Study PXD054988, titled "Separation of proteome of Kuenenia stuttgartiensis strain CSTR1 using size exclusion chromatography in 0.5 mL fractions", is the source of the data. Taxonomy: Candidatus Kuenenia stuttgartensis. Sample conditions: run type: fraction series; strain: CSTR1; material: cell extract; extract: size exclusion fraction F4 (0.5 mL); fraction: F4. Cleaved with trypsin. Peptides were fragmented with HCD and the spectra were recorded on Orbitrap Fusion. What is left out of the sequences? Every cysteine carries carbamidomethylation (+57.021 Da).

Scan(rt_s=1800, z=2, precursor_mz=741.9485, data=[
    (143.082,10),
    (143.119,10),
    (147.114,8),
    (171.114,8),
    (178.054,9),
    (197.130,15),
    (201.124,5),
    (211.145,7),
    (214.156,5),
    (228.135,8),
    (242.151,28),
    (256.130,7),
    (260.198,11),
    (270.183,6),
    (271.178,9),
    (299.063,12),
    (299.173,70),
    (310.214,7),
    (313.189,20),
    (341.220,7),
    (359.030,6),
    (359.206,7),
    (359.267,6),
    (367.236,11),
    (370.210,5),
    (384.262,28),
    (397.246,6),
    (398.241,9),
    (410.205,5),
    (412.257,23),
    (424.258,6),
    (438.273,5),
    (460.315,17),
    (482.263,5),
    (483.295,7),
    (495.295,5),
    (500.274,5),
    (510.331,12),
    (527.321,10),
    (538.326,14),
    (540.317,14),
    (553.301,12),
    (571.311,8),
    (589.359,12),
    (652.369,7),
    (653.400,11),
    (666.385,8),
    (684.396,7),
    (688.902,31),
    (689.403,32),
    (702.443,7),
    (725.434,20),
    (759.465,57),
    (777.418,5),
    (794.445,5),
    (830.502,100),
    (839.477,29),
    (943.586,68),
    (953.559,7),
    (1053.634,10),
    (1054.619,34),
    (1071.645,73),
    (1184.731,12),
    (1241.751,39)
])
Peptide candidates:
* AAVGIQIAGLETVIK	secure
Mods: none | Calculated monoisotopic mass: 1481.8817 Da | Matched intensity: 70% | Cleavages seen: 13 of 14 | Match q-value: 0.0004 | Taxon: Kuenenia stuttgartiensis | Precursor neutral mass: 1481.882 Da
Fragment matches:
b2: 143.082
internal AV-CO: 143.119
y1: 147.114
internal AV: 171.114
internal TV: 201.124
a3: 214.156
internal AVG: 228.135
b3: 242.151
y2: 260.198
internal VGI: 270.183
a4: 271.178
b4: 299.173
internal QIA: 313.189
internal AVGI: 341.220
y3: 359.267
internal QIAG: 370.210
a5: 384.262
internal VGIQ: 398.241
b5: 412.257
y4: 460.315
y10-H2O^2+: 527.321
b6: 540.317
y5: 589.359
b7: 653.400
y6: 702.443
y7: 759.465
y8: 830.502
y9: 943.586
y10-H2O: 1053.634
y10-NH3: 1054.619
y10: 1071.645
y11: 1184.731
y12: 1241.751